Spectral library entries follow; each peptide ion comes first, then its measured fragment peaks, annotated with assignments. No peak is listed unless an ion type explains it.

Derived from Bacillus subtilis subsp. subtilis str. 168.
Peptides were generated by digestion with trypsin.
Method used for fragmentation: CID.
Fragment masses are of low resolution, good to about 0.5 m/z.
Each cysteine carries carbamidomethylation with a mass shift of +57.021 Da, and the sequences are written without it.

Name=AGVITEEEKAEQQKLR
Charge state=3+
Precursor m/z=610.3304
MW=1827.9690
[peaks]
228.06	50 b_3
501.04	29 y_8++
534.88	235 y_13+++
565.28	49 y_9++
567.71	160 y_14+++
586.85	144 y_15+++
630.07	66 y_10++
672.43	30 y_5
694.52	224 y_11++
745.12	1000 y_12++
801.68	597 y_13++ or y_6
850.93	54 y_14++
872.41	21 y_7
879.50	39 y_15++
//
ID confidence: 99%